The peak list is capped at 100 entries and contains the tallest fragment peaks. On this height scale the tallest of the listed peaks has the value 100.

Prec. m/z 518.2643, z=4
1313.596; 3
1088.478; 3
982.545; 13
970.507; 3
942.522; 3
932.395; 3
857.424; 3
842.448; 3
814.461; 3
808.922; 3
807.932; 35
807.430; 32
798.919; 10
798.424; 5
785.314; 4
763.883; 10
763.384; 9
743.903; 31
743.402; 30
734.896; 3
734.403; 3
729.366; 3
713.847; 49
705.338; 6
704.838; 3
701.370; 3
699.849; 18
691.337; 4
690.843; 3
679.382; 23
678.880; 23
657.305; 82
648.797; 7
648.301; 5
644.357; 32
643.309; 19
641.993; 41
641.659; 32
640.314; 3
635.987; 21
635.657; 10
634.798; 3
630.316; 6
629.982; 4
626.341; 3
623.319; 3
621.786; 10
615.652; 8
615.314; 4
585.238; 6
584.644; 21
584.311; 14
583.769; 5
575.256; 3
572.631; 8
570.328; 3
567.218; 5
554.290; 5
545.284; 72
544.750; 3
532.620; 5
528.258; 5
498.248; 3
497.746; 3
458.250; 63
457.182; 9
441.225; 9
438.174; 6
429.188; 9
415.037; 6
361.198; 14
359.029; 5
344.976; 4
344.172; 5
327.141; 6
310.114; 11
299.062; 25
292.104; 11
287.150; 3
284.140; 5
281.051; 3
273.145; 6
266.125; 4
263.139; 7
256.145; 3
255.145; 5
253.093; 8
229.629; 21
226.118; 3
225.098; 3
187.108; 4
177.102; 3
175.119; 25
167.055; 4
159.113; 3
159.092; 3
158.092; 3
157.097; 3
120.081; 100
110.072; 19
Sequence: FGDHQEAFRPGAIVSPWR
Confidence: 0.99
PTMs: none
Precursor mass error: +2.4 ppm
Matched intensity: 79%
Backbone bonds with an ion: 15 of 17
Source protein: Natural cytotoxicity triggering receptor 3 ligand 1 (NCR3LG1, Q68D85)
Protein positions: 82-99
Taxon: Homo sapiens
Fragment annotation: 110.072 = imm(H), 120.081 = imm(F), 158.092 = y1-NH3, 159.092 = imm(W), 159.113 = VS-CO internal, 175.119 = y1, 177.102 = a2, 187.108 = VS internal, 225.098 = DH-CO internal, 226.118 = PGA internal, 229.629 = y3(2+), 253.093 = DH internal, 256.145 = PW-CO internal, 266.125 = HQ internal, 273.145 = y4(2+), 284.140 = PW internal, 310.114 = GDH internal, 344.172 = y2-NH3, 361.198 = y2, 429.188 = a4, 438.174 = GDHQ internal, 441.225 = y3-NH3, 457.182 = b4, 458.250 = y3, 528.258 = y4-NH3, 544.750 = b9(2+), 545.284 = y4, 584.311 = y15(3+), 584.644 = y15(3+) M+1, 585.238 = b5, 621.786 = b11(2+), 626.341 = y5-H2O, 641.659 = y17(3+), 641.993 = y17(3+) M+1, 644.357 = y5, 648.301 = b12-H2O(2+), 648.797 = b12-NH3(2+), 657.305 = b12(2+), 678.880 = y12(2+), 679.382 = y12(2+) M+1, 704.838 = b13-H2O(2+), 705.338 = b13-NH3(2+), 713.847 = b13(2+), 734.403 = y13-H2O(2+), 743.402 = y13(2+), 743.903 = y13(2+) M+1, 763.384 = b14(2+), 763.883 = b14(2+) M+1, 785.314 = b7, 798.424 = y14-H2O(2+), 798.919 = y14-NH3(2+), 807.430 = y14(2+), 807.932 = y14(2+) M+1, 932.395 = b8, 982.545 = y9, 1313.596 = b12

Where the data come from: The sample was obtained from Homo sapiens. Fragmentation type: HCD.